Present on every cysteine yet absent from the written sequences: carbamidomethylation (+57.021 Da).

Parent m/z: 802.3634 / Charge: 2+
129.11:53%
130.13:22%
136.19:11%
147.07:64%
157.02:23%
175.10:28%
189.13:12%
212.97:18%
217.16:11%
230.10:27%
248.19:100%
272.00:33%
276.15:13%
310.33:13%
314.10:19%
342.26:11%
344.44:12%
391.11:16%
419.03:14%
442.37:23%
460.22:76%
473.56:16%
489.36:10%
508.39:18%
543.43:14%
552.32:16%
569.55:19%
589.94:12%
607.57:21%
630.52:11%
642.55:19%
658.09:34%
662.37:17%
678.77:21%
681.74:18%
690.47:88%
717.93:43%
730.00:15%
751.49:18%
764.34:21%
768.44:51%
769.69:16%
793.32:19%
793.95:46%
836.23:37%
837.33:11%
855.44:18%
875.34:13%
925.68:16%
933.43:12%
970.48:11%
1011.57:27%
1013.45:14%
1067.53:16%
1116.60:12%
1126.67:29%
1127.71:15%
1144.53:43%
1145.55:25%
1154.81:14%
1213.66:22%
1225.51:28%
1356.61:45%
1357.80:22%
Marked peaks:
y2 248.19
y7 768.44
y9 1011.57
y10 1126.67
y11 1213.66
y11^2 607.57
y12^2 658.09
b2 175.10
b4 391.11
b8 836.23
b9 933.43
b11 1144.53
b13 1356.61
y1-H2O 129.11
b2-H2O 157.02
b10-NH3 1013.45
a2 or y1 147.07
y4 or b5-H2O 460.22
precursor-H2O^2 793.32
b8 isotope 837.33
y10 isotope 1127.71
b11 isotope 1145.55
b13 isotope 1357.80
Match: SSDTSDSRPPNPDTK
Estimated probability: 99%
Could also be: n/a
Modifications: none
Molecular formula: C63H102N20O29
Theoretical neutral mass: 1602.7122 Da
Precursor error: +0.1 ppm
Share of listed intensity explained: 49%
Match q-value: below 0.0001
Neutral mass: 1602.712 Da

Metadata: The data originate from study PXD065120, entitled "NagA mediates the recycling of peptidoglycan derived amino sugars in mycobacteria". This sample is of Mycolicibacterium smegmatis origin. Sample details: material: whole cells; medium: Middlebrook 7H9; time: mid-exponential phase (OD600 0.8); genotype: nagA deletion mutant. The protease here was trypsin. The measurements were made on Orbitrap Fusion. Fragments were measured at unit resolution, so match them within 0.5 m/z.